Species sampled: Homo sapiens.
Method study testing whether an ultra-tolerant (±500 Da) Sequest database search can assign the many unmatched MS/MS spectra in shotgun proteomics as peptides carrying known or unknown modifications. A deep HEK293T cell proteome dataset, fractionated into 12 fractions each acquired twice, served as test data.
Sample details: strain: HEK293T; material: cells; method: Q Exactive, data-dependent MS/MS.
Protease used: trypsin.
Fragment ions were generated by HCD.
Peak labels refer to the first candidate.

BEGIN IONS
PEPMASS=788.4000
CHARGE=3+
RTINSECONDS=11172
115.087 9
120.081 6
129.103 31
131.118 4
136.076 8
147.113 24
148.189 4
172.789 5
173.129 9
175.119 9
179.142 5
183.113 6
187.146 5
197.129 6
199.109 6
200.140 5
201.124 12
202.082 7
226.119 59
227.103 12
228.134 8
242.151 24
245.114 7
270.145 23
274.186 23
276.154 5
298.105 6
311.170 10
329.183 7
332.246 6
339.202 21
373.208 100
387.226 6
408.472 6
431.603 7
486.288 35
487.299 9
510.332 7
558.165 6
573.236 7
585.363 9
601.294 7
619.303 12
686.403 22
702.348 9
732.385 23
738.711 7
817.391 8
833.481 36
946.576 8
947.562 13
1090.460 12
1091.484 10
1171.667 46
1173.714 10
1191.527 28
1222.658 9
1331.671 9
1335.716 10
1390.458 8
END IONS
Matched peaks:
| m/z | ion |
|---|---|
| 147.113 | y1 |
| 276.154 | y2 |
| 373.208 | y3 |
| 486.288 | y4 |
| 585.363 | y5 |
| 686.403 | y6 |
| 833.481 | y7 |
| 946.576 | y8 |
| 1171.667 | y10 |
| 702.348 | b6 |
| 817.391 | b7 |
| 1090.460 | b10 |
| 1191.527 | b11 |
| 129.103 | y1-18 |
| 173.129 | internal TV-28 |
| 183.113 | internal TV-18 |
| 199.109 | internal TP |
| 201.124 | internal TV |
| 226.119 | internal PQ |
| 227.103 | internal PE |
| 242.151 | internal QL |
| 339.202 | internal PQL |
| 120.081 | immonium F |
Top candidate: KIEEAMDGSETPQLFTVLPEK selected as M+1 - 90%
Modified residues: none
Molecular formula: C104H168N24O36S
Monoisotopic mass: 2361.1774 Da
Matched intensity: 62%
From protein: Splicing factor 3B subunit 2 (SF3B2, Q13435)
Order not shown by the fragments: K1-M6, G8-E10, P12-Q13